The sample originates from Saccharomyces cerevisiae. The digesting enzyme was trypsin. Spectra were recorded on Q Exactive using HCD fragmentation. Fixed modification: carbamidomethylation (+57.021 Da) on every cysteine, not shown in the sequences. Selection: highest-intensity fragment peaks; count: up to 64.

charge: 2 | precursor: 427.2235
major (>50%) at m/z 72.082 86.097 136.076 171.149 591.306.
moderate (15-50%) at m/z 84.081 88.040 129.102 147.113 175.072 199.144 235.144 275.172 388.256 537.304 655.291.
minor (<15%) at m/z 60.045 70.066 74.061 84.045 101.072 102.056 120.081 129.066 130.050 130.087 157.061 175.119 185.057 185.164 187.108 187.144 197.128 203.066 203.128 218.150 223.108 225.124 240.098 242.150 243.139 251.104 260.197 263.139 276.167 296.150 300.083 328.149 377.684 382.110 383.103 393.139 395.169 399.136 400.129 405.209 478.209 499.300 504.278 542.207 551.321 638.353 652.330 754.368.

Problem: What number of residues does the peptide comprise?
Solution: It contains 7 residues.

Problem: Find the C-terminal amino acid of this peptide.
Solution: Arginine, symbol R.

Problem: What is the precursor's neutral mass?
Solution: 852.432 Da, found by subtracting 1.00728 from the m/z and multiplying the difference by 2.

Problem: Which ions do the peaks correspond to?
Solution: 72.082 -> Imm-V; 136.076 -> Imm-Y; 591.306 -> y5; 235.144 -> a2; 74.061 -> Imm-T; 276.167 -> y2; 754.368 -> y6; 102.056 -> Imm-E; 263.139 -> b2; 84.045 -> Imm-E-H2O; 60.045 -> Imm-S; 175.119 -> y1; 377.684 -> y6++; 405.209 -> y3; 504.278 -> y4

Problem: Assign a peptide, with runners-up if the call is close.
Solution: VYSVETR
Estimated probability: 99%

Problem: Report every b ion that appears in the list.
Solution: b2.